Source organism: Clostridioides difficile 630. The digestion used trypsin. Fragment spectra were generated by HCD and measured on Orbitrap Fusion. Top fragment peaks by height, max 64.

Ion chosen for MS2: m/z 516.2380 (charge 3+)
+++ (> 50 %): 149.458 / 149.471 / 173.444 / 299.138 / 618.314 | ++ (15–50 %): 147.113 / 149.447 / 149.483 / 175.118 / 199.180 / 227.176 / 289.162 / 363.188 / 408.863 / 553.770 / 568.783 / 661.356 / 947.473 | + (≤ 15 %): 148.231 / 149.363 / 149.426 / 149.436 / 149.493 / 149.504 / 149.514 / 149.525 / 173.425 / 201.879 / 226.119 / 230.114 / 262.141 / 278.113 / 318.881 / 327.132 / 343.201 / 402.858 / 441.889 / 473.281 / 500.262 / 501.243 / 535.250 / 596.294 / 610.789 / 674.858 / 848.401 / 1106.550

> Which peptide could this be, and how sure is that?
YYNSDDKNAITDK
How sure: high, 99%

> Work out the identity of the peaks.
- 147.113: y1
- 262.141: y2
- 299.138: a2
- 327.132: b2
- 363.188: y3
- 501.243: y9-18(2+)
- 553.770: y10(2+)
- 610.789: y11(2+)
- 661.356: y6
- 1106.550: y10

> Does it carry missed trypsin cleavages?
1 missed: after K7.

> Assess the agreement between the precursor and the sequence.
m/z calculated: 516.2388. Resulting error: -1.6 ppm.

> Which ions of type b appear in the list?
b2.

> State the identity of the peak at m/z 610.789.
Assignment for m/z 610.789: y11(2+), i.e. the last 11 residues (NSDDKNAITDK), charge 2+.